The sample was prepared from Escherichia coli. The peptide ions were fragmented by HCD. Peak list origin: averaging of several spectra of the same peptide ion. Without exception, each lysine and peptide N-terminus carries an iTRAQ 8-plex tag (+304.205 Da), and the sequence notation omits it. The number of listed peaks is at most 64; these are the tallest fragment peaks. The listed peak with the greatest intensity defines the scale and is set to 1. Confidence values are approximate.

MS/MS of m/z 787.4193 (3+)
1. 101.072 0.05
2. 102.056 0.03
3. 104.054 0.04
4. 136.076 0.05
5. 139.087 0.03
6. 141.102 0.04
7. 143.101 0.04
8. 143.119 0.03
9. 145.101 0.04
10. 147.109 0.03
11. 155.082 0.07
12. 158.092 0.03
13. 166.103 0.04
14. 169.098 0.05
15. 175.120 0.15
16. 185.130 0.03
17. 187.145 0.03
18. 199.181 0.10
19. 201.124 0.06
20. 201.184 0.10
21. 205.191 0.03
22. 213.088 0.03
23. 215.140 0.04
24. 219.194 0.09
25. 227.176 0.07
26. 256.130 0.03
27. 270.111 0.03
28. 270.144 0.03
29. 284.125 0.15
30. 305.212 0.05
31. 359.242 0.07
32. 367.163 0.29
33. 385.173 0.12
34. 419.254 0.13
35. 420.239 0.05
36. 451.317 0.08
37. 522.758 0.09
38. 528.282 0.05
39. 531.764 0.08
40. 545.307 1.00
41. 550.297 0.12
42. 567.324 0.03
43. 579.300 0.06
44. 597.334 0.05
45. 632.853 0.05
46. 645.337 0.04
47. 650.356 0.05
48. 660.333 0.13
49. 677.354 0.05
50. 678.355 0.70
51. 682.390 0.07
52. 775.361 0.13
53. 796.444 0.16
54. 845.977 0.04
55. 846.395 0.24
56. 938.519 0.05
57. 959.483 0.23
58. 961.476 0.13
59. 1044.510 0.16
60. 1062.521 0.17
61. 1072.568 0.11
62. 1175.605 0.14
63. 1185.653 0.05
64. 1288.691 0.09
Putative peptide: NMQPGETLLIIADDPATTR
Match confidence: firm, 99%
Modifications: only the fixed ones
Calculated monoisotopic mass: 2359.2360 Da
Matched intensity: 72%
Cleavages seen: 13 of 18
Organism: Escherichia coli
Order taken from the database: P4-E6, P15-T18
Annotated peaks: y5 at 545.307, b3 at 678.355, y8 at 846.395, y9 at 959.483, b7 at 1062.521, b7-H2O at 1044.510, y1 at 175.120, PGE internal at 284.125, b8 at 1175.605, b1 at 419.254, b6 at 961.476, y6 at 660.333, y7 at 775.361, PGET internal at 385.173, b2 at 550.297, y10 at 1072.568, LL-CO internal at 199.181, b9 at 1288.691, PG internal at 155.082, LL internal at 227.176, y5-NH3 at 528.282, intact tag at 305.212, PA internal at 169.098, a3 at 650.356, imm. Q at 101.072, y11 at 1185.653, imm. M at 104.054, PA-CO internal at 141.102, TL internal at 215.140, PAT internal at 270.144, DP internal at 213.088, imm. E at 102.056, IA internal at 185.130, TL-CO internal at 187.145, y1-NH3 at 158.092